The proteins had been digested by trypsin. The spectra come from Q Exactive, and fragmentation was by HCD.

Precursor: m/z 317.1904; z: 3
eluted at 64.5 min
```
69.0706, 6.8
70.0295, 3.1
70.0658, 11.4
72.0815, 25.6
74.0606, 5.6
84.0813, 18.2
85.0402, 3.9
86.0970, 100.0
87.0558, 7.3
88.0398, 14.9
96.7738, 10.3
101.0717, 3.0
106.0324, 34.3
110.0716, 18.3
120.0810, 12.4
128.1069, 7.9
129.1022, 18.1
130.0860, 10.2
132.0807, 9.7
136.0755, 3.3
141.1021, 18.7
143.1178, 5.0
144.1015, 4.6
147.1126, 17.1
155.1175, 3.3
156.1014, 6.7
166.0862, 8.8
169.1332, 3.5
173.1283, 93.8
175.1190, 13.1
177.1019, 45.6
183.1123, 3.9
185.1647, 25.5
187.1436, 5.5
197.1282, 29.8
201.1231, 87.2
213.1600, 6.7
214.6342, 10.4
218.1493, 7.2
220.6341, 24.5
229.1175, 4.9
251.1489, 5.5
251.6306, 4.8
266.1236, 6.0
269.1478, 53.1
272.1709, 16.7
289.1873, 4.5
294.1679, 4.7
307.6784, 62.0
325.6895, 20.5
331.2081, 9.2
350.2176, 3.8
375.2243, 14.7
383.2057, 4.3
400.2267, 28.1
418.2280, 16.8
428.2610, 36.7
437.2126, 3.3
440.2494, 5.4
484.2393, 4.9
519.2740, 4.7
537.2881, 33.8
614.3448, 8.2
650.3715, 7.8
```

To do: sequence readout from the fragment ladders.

Neutral mass 948.549 Da (precursor m/z 317.1904, 3+).

The y series goes from the C-terminus, and its starting value is water plus a proton (19.018):
y1 175.1190: +156.1012 = R
y2 272.1709: +97.0519 = P
y3 400.2267: +128.0558 = Q
y4 537.2881: +137.0614 = H
y5 650.3715: +113.0834 = L/I
Spacing between the final y ion and MH+: 299.19 = an unread stretch

Together the steps give {299.19}LHQPR, with each open stretch written as its mass. Any L could be I.

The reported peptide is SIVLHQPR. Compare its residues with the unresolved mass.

SIV accounts for the 299.19 gap (calc. 299.185).
The peptide's calculated mass is 948.550 Da.

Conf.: 99%
Interpreted peaks: 175.1190 y1 | 272.1709 y2 | 400.2267 y3 | 537.2881 y4 | 269.1478 y4^2 | 650.3715 y5 | 325.6895 y5^2 | 375.2243 y6^2 | 201.1231 b2 | 383.2057 y3-NH3 | 519.2740 y4-H2O | 183.1123 b2-H2O | 173.1283 a2 | 185.1647 internal-IV-CO | 213.1600 internal-IV | 251.1489 internal-LH | 266.1236 internal-HQ | 350.2176 internal-VLH | 70.0658 imm P | 72.0815 imm V | 86.0970 imm L/I | 101.0717 imm Q | 110.0716 imm H